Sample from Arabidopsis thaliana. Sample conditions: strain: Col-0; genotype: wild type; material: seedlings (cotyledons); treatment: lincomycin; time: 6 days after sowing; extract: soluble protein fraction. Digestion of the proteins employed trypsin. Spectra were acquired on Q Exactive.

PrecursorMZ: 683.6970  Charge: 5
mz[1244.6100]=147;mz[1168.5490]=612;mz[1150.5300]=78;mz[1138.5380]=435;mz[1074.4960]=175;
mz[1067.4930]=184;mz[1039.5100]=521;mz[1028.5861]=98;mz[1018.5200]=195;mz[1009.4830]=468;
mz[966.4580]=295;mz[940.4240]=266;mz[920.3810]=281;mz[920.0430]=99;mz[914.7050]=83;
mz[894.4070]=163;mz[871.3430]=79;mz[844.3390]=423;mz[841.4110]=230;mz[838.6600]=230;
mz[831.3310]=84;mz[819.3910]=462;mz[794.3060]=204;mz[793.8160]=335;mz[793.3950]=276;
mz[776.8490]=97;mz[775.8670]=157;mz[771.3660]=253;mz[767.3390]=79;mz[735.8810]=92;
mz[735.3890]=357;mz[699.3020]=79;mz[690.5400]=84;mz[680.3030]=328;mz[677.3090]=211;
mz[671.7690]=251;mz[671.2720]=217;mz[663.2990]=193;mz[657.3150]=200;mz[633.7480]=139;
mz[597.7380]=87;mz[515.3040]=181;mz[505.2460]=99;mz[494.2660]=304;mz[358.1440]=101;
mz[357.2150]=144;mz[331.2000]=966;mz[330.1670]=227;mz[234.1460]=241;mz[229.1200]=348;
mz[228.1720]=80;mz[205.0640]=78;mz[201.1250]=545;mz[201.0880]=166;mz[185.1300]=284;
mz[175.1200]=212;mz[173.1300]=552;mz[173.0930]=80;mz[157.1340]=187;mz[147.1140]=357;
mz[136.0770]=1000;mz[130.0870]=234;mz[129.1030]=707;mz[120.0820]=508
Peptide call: C[Carbamidomethyl]AHHNNHHEGFMNFMHRDEEINYYPSK
Confidence: 99%
Mods: carbamidomethylation on C1 | Formula: C147H204N46O44S3 | Calculated mass: 3413.4302 Da | Precursor mass error: +5.4 ppm | Precursor neutral mass: 3413.449 Da
Peak labels: 136.0770 Y immonium, 331.2000 y3, 129.1030 y1-18, 120.0820 F immonium, 844.3390 b20^3+, 147.1140 y1, 793.8160 b13^2+, 494.2660 y4, 920.3810 b22^3+ isotope, 771.3660 y6, 671.7690 b11^2+ isotope, 234.1460 y2, 130.0870 y1-17, 671.2720 b11^2+, 894.4070 y21^3+, 775.8670 y12^2+, 920.0430 b22^3+, 597.7380 b10^2+, 871.3430 b7